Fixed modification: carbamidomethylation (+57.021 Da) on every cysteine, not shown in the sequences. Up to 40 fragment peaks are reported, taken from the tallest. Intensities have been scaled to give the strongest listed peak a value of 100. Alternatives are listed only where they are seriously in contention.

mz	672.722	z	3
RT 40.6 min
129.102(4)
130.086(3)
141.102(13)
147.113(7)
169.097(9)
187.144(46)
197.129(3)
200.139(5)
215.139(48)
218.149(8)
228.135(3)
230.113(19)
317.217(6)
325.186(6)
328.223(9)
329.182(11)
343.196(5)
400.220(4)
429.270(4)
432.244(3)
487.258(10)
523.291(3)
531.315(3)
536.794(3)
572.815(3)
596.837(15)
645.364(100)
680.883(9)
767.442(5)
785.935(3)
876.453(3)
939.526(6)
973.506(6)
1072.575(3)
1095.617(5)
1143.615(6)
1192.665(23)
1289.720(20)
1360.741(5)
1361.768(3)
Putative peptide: TLLTQVAPPGVTAHVVDVAK [0.99]
Chemical formula: C91H154N24O27
Matched intensity: 90%
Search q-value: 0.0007
From protein: PTS system mannose-specific EIIAB component (manX, P69799)
Position in protein: 206-225
Organism: Escherichia coli
Peak identities: y1-H2O = 129.10; y1-NH3 = 130.09; int. AP-CO = 141.10; y1 = 147.11; int. AP = 169.10; a2 = 187.14; b2-H2O = 197.13; y2-H2O = 200.14; b2 = 215.14; y2 = 218.15; int. QV = 228.14; int. TQ = 230.11; y3 = 317.22; int. LTQ-H2O = 325.19; b3 = 328.22; int. TQV = 329.18; int. LTQ = 343.20; int. TQVA = 400.22; b4 = 429.27; y4 = 432.24; y5 = 531.32; y12(2+) = 596.84; y13(2+) = 645.36; y14(2+) = 680.88; y7 = 767.44; y16-NH3(2+) = 785.94; y9 = 939.53; y11 = 1095.62; y12 = 1192.67; y13 = 1289.72

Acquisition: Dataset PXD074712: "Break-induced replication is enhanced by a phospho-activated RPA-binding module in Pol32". The study's record names Escherichia coli and Saccharomyces cerevisiae. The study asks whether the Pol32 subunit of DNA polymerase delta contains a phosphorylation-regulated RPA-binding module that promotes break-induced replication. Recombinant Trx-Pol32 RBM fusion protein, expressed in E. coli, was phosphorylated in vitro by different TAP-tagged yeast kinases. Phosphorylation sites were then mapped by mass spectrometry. Digestion was done with trypsin. Precursors were fragmented using HCD; instrument: Orbitrap Exploris 480.